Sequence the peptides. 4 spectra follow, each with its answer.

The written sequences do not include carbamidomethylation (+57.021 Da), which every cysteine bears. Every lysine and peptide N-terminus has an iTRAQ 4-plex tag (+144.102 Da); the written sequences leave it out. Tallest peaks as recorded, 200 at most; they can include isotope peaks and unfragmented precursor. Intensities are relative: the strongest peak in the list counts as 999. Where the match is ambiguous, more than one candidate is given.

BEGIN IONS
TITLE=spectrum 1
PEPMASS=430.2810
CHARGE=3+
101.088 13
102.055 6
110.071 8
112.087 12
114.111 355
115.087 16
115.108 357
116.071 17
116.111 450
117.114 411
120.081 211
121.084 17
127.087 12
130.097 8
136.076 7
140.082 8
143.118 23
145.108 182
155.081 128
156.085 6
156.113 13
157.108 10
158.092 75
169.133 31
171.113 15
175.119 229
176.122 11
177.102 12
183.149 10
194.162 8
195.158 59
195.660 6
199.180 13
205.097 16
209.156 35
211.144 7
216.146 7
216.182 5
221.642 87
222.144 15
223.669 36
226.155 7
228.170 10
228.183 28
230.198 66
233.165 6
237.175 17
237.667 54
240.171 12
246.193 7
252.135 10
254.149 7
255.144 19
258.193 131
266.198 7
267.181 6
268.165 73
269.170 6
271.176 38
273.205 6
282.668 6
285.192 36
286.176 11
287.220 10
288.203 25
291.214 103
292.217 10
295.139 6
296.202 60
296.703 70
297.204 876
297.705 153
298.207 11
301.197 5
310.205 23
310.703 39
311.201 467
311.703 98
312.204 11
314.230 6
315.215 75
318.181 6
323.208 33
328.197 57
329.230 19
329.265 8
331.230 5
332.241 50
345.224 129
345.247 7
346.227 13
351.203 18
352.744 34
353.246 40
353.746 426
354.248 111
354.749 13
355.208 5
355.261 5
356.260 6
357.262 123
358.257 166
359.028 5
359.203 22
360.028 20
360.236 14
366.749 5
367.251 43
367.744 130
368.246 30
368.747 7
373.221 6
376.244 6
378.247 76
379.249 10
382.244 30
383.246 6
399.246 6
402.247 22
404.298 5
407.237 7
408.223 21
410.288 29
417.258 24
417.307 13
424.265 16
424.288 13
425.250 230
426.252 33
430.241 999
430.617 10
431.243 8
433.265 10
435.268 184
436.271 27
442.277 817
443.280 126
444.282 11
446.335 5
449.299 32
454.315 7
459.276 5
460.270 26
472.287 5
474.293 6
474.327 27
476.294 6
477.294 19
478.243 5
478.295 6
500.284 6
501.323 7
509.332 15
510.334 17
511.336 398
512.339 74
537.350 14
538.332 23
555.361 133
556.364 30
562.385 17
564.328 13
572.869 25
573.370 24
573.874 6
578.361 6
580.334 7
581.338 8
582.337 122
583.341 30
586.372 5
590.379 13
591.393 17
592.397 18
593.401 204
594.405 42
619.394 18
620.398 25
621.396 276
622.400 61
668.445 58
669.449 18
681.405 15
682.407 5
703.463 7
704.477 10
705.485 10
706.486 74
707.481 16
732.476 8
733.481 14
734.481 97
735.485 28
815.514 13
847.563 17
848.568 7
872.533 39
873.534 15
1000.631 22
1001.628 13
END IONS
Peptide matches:
  KGFIIPGLR: 99%
Modified residues: only the fixed ones
Protein: Pyruvate dehydrogenase E1 component subunit alpha, testis-specific form, mitochondrial (Pdha2, P35487)
Interpreted peaks:
ion	m/z
immonium R-NH3	112.087
tag reporter	114.111
tag reporter	115.108
tag reporter	116.111
tag reporter	117.114
immonium F	120.081
immonium F+i	121.084
internal-PG-CO	127.087
internal-GL-CO	143.118
tag ion	145.108
internal-PG	155.081
internal-PG+i	156.085
y1-H2O	157.108
y1-NH3	158.092
internal-GL	171.113
y1	175.119
y1+i	176.122
internal-GF-CO	177.102
internal-IP-CO	183.149
internal-GF	205.097
b1²⁺	209.156
internal-IP	211.144
y4²⁺	221.642
y4²⁺+i	222.144
b2²⁺	237.667
internal-IPG	268.165
internal-IPG+i	269.170
y2-NH3	271.176
y2	288.203
b3²⁺	311.201
b3²⁺+i	311.703
b3²⁺+2i	312.204
internal-GFI	318.181
y3-NH3	328.197
y3	345.224
y3+i	346.227
b4²⁺	367.744
b4²⁺+i	368.246
b4²⁺+2i	368.747
b1	417.307
y4-H2O	424.265
b5²⁺	424.288
y4-NH3	425.250
y4-NH3+i	426.252
y4	442.277
y4+i	443.280
y4+2i	444.282
a2	446.335
b2	474.327
b7²⁺	501.323
y5-NH3	538.332
y5	555.361
y5+i	556.364
a3	593.401
a3+i	594.405
b3	621.396
b3+i	622.400
y6	668.445
y6+i	669.449
a4	706.486
b4	734.481
b4+i	735.485
y7	815.514
b5	847.563
b5+i	848.568
y8	872.533
y8+i	873.534

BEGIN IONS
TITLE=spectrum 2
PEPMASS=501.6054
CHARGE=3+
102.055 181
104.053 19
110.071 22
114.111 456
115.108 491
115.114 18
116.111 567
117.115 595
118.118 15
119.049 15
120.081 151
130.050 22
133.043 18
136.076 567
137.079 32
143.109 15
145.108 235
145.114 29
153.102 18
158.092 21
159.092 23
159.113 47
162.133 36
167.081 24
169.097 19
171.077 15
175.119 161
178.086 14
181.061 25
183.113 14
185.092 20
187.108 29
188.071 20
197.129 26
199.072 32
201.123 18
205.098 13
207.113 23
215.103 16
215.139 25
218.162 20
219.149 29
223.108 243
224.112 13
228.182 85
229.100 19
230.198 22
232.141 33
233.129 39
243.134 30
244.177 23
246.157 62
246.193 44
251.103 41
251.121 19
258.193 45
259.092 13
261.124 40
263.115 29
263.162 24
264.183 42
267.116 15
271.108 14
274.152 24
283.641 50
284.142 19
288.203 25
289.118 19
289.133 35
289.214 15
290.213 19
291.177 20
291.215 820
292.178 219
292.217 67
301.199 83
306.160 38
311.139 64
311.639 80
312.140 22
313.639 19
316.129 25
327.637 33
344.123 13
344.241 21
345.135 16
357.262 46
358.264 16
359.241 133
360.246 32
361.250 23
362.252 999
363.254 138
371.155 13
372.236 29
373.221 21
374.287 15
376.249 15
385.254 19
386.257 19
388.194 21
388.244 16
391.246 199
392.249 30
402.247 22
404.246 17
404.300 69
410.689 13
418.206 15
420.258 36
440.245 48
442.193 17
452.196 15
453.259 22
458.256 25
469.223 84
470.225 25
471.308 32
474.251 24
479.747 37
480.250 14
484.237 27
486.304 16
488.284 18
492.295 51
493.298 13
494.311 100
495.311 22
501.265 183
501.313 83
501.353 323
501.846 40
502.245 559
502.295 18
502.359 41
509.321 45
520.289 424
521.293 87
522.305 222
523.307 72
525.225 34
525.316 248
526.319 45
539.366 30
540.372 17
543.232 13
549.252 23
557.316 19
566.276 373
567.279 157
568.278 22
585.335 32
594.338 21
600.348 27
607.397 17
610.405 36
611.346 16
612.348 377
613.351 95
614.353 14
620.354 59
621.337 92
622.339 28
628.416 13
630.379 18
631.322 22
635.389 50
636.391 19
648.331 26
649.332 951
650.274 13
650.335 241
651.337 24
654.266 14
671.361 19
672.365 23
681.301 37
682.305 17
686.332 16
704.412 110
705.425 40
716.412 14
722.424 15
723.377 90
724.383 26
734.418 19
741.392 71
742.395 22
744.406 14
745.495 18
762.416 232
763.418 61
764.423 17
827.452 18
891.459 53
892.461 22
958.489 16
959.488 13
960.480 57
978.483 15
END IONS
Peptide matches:
  FVEELESYAK: 99%
Modified residues: only the fixed ones
Interpreted peaks:
ion	m/z
immonium E	102.055
tag reporter	114.111
tag reporter	115.108
tag reporter	115.114
tag reporter	116.111
tag reporter	117.115
tag reporter+i	118.118
immonium F	120.081
immonium Y	136.076
immonium Y+i	137.079
tag ion	145.108
internal-EL-CO	215.139
internal-SY-CO	223.108
internal-SY-CO+i	224.112
internal-EL	243.134
internal-SY	251.103
internal-EE	259.092
y3²⁺	263.162
a1	264.183
y1	291.215
b1	292.178
y1+i	292.217
y2-H2O	344.241
y2	362.252
y2+i	363.254
b2	391.246
b2+i	392.249
a3	492.295
a3+i	493.298
b3	520.289
b3+i	521.293
y3	525.316
y3+i	526.319
y4-H2O	594.338
y4	612.348
y4+i	613.351
y4+2i	614.353
a4	621.337
a4+i	622.339
b4-H2O	631.322
b4	649.332
b4+i	650.335
b4+2i	651.337
y5-H2O	723.377
y5-H2O+i	724.383
a5	734.418
y5	741.392
y5+i	742.395
b5-H2O	744.406
b5	762.416
b5+i	763.418
b5+2i	764.423
b6	891.459
b6+i	892.461
b7-H2O	960.480
b7	978.483

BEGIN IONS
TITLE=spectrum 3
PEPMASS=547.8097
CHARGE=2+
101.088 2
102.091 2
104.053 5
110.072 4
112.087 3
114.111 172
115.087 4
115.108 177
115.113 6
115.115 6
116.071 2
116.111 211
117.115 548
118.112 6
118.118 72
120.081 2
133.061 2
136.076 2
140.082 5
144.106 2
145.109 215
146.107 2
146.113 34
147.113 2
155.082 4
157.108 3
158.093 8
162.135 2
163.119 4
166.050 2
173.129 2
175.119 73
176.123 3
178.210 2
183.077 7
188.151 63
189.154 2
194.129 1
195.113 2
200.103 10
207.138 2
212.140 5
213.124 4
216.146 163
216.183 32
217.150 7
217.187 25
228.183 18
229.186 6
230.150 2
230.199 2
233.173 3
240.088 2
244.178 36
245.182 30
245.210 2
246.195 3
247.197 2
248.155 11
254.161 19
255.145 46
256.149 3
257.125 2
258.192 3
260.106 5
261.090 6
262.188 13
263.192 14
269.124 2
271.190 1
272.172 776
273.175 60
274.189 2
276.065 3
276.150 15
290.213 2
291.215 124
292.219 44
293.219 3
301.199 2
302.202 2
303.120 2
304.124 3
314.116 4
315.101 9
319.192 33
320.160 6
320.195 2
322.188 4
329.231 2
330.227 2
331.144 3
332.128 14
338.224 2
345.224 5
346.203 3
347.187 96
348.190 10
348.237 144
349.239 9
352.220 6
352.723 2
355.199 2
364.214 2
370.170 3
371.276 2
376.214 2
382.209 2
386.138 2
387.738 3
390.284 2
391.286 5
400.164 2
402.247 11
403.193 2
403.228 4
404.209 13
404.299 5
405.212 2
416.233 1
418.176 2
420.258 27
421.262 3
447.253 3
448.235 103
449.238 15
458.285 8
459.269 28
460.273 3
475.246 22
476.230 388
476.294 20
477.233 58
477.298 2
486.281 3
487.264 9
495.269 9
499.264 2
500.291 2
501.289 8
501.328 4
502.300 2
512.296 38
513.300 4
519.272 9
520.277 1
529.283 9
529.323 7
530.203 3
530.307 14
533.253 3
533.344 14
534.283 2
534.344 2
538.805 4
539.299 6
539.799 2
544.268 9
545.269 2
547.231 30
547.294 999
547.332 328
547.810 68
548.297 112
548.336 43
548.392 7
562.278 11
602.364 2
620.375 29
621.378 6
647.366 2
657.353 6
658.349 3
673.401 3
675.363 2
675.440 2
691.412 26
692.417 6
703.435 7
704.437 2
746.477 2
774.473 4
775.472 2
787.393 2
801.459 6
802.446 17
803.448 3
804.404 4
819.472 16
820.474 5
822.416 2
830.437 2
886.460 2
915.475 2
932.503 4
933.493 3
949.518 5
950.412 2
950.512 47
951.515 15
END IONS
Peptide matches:
  MQASIEK: 90%
Modified residues: only the fixed ones
Protein: Nucleophosmin (Npm1, Q61937)
Interpreted peaks:
ion	m/z
immonium M	104.053
tag reporter	114.111
tag reporter	115.108
tag reporter	115.113
tag reporter	115.115
tag reporter	116.111
tag reporter	117.115
tag reporter+i	118.118
tag ion	145.109
tag ion+i	146.113
a1	248.155
y1-NH3	274.189
b1	276.150
y1	291.215
y1+i	292.219
a2	376.214
y2-H2O	402.247
y2-NH3	403.228
b2	404.209
b2+i	405.212
y2	420.258
y2+i	421.262
a3	447.253
b3	475.246
y3	533.344
a4	534.283
y3+i	534.344
precursor-H2O²⁺	538.805
precursor-NH3²⁺	539.299
precursor-NH3²⁺+i	539.799
b4-H2O	544.268
b4-H2O+i	545.269
precursor²⁺	547.810
b4	562.278
y4-H2O	602.364
y4	620.375
y4+i	621.378
a5	647.366
b5-H2O	657.353
y5-H2O	673.401
b5	675.363
y5	691.412
y5+i	692.417
y6-H2O	801.459
y6-NH3	802.446
y6-NH3+i	803.448
b6	804.404
y6	819.472
y6+i	820.474

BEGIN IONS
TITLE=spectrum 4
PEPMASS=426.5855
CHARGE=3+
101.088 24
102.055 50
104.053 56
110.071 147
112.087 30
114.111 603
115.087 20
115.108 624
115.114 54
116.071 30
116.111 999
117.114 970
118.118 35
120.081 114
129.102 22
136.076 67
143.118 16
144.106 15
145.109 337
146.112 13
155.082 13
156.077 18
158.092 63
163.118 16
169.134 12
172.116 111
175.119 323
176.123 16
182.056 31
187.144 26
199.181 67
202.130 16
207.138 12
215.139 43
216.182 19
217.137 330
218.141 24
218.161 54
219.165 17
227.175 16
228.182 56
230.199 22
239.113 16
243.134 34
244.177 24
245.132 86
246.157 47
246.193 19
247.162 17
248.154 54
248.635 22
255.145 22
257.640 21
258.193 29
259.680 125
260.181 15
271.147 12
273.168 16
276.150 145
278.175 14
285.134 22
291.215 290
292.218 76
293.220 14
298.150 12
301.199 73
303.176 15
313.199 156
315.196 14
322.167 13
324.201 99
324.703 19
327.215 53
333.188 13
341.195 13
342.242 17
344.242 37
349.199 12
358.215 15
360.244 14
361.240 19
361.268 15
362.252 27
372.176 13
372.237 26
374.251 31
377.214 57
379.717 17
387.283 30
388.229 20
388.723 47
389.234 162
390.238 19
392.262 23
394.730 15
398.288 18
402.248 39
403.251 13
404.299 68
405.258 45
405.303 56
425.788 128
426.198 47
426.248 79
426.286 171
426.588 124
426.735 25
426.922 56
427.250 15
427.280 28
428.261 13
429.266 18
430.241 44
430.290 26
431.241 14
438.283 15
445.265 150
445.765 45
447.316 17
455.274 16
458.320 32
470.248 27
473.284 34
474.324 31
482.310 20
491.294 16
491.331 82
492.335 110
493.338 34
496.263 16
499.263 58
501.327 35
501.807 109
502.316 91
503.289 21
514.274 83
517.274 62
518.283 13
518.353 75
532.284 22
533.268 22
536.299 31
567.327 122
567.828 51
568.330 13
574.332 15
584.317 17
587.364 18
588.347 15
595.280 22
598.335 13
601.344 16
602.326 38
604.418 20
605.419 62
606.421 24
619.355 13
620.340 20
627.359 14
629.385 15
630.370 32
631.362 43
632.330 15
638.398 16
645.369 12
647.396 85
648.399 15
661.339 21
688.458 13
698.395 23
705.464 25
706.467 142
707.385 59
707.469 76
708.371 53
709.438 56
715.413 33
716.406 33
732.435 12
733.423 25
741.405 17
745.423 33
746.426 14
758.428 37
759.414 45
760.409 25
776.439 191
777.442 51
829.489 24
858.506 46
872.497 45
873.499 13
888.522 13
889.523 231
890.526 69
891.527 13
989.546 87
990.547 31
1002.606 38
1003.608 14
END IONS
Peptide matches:
  MIIEEAKR: 99%
Modified residues: only the fixed ones
Protein: T-complex protein 1 subunit epsilon (Cct5, P80316)
Interpreted peaks:
ion	m/z
immonium E	102.055
immonium M	104.053
immonium R-NH3	112.087
tag reporter	114.111
tag reporter	115.108
tag reporter	115.114
tag reporter	116.111
tag reporter	117.114
tag reporter+i	118.118
tag ion	145.109
tag ion+i	146.112
y1-NH3	158.092
y1	175.119
y1+i	176.123
a1	248.154
y3²⁺	259.680
y3²⁺+i	260.181
b1	276.150
y4-H2O²⁺	315.196
y4²⁺	324.201
y4²⁺+i	324.703
a2	361.240
internal-IEE	372.176
y5-H2O²⁺	379.717
y5²⁺	388.723
b2	389.234
b2+i	390.238
precursor³⁺	426.588
precursor³⁺+i	426.922
y2-NH3	430.290
y6²⁺	445.265
y6²⁺+i	445.765
y2	447.316
internal-EAK-H2O	455.274
internal-EAK	473.284
a3	474.324
y3-NH3	501.327
y7²⁺	501.807
b3	502.316
y3	518.353
internal-EEAK	602.326
y4-H2O	629.385
y4-NH3	630.370
b4	631.362
y4	647.396
y4+i	648.399
y5-H2O	758.428
y5-NH3	759.414
y5	776.439
y5+i	777.442
y6-NH3	872.497
y6-NH3+i	873.499
y6	889.523
y6+i	890.526
y6+2i	891.527
y7	1002.606
y7+i	1003.608

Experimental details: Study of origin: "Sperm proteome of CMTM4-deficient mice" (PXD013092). Organism of origin: Mus musculus. Sample conditions: material: sperm; itraq mix: Cmtm4 knockout and wild type. Cleavage enzyme: trypsin. Instrument = Q Exactive.